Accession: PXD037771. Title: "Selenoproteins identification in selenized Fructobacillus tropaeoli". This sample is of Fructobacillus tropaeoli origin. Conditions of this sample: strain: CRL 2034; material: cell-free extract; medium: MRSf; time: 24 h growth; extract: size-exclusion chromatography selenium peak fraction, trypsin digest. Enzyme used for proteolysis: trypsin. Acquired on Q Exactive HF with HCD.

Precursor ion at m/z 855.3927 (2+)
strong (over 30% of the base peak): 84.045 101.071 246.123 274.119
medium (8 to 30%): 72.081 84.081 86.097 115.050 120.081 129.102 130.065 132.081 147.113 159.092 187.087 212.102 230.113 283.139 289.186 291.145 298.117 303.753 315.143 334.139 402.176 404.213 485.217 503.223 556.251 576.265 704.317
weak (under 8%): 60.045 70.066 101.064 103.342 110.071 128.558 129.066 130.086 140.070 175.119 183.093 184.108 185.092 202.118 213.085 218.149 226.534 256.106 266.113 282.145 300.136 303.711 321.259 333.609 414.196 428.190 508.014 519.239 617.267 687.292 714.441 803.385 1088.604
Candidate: SWQTAFDAVQGDDAAK
Assignment confidence: 0.99
Modified residues: none; Chemical formula: C74H108N20O27; Theoretical neutral mass: 1708.7693 Da; Precursor mass error: +0.9 ppm; Intensity explained: 71%; Bond coverage: 11 of 15; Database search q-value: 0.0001; From protein: UPF0342 protein FTRO_0021070 (FTRO_0021070, A0A3F3H8Y4); Location: 24-39; Protein's organism: Fructobacillus tropaeoli; Measured neutral mass: 1708.771 Da
Identified fragments:
m/z 147.113: y1
m/z 218.149: y2
m/z 289.186: y3
m/z 404.213: y4
m/z 519.239: y5
m/z 576.265: y6
m/z 704.317: y7
m/z 803.385: y8
m/z 274.119: b2
m/z 402.176: b3
m/z 503.223: b4
m/z 129.102: y1-H2O
m/z 130.086: y1-NH3
m/z 687.292: y7-NH3
m/z 256.106: b2-H2O
m/z 485.217: b4-H2O
m/z 556.251: b5-H2O
m/z 60.045: a1
m/z 246.123: a2
m/z 202.118: internal QT-CO
m/z 212.102: internal QT-H2O
m/z 230.113: internal QT
m/z 315.143: internal WQ
m/z 334.139: internal AFD
m/z 414.196: internal DAVQ
m/z 72.081: immonium V
m/z 84.045: immonium Q-NH3
m/z 84.081: immonium K-NH3
m/z 101.071: immonium Q
m/z 120.081: immonium F
m/z 159.092: immonium W